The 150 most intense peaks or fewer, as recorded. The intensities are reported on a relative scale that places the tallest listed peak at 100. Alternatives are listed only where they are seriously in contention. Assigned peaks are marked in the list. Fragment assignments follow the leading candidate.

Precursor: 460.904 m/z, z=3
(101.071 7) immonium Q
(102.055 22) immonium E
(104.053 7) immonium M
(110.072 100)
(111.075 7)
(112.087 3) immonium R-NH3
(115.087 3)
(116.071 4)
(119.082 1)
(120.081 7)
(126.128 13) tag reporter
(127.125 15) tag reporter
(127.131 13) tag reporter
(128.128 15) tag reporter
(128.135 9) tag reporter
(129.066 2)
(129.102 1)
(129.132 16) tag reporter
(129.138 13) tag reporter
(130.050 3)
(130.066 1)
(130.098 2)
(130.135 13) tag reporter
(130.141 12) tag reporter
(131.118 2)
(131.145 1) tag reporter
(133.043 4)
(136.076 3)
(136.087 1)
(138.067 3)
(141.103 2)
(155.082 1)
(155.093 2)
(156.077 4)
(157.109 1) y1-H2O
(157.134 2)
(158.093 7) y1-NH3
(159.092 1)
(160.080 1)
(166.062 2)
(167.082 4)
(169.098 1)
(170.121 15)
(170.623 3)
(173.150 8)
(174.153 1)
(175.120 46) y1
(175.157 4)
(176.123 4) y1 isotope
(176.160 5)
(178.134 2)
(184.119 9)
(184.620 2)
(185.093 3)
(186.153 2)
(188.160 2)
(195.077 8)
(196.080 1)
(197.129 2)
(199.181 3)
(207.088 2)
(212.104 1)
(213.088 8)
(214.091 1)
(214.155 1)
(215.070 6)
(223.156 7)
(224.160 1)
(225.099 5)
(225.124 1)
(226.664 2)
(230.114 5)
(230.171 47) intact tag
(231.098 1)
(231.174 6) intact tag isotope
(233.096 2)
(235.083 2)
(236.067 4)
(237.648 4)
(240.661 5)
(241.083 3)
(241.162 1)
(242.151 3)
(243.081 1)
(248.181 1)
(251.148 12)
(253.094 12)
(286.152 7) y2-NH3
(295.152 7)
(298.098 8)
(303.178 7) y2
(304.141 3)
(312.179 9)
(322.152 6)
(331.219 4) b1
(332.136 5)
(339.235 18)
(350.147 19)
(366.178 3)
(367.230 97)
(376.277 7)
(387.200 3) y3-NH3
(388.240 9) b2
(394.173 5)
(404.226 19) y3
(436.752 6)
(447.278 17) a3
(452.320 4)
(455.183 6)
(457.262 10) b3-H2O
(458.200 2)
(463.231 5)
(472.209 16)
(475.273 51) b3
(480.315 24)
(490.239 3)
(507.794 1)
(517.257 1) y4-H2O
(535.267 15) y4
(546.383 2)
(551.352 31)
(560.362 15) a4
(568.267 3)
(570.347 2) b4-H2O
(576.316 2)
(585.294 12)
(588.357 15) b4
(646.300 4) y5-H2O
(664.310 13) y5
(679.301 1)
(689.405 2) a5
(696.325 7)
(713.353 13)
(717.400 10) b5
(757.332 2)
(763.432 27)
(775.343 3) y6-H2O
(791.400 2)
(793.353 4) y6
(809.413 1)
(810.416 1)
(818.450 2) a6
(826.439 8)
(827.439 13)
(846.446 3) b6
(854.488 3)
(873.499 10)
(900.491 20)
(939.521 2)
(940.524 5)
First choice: [TMT6plex]-TGSLEEMTQR, near certain
Mods: a TMT 6/10/11-plex tag on the N-terminus
Matched intensity: 40%
Backbone bonds with an ion: 9 of 9
Protein: Microtubule-actin cross-linking factor 1, isoforms 1/2/3/4/5 (MACF1, Q9UPN3)
Organism: Homo sapiens
Order taken from the database: none

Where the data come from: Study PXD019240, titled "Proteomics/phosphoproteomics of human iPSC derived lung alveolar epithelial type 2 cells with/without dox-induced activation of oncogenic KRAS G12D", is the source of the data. The sample comes from Homo sapiens. Experimental condition: strain: iPSC line with NKX2-1 GFP and SFTPC tdTomato reporters; material: iPSC-derived alveolar epithelial type 2 cells; genotype: doxycycline-inducible KRAS G12D in AAVS1; extract: whole proteome; tmt mix: doxycycline vs vehicle. The digestion used trypsin. Acquired on Q Exactive HF-X. Note that fragments of known charge are reported as if singly charged.